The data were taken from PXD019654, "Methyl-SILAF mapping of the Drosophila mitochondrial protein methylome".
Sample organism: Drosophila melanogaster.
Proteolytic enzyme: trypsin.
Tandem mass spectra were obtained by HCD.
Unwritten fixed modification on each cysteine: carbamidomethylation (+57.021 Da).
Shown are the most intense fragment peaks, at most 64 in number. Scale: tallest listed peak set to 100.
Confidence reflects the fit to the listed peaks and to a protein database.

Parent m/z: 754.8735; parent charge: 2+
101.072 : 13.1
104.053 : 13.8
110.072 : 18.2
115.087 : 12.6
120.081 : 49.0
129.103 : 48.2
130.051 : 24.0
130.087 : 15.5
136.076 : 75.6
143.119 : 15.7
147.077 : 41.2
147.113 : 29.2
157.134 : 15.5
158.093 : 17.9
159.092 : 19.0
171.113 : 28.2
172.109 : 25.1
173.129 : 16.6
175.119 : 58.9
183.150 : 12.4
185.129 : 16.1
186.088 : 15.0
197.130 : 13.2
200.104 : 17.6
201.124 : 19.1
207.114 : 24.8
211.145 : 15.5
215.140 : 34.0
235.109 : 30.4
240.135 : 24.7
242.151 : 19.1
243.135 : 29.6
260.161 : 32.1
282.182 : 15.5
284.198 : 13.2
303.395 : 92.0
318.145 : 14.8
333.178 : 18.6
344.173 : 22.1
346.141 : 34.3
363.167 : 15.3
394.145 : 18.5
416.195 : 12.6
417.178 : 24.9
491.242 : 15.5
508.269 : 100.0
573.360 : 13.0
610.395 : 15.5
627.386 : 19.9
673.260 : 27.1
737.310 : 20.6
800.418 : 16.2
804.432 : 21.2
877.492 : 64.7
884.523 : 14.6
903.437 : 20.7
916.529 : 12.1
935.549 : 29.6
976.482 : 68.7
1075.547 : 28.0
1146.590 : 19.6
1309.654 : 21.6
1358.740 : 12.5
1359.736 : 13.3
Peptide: QAYAVGDVCLVGEK, probability 90%
PTMs: only the fixed ones; Explained intensity: 29%
Fragment annotation:
immonium Y 136.076
y9 976.482
y1-H2O 129.103
b3-NH3 346.141
y1 147.113
y10 1075.547
a2 172.109
b4-NH3 417.178
y12 1309.654
y7 804.432
y11 1146.590
y3 333.178
b2 200.104
y1-NH3 130.087
b3 363.167
a1 101.072
b4-H2O 416.195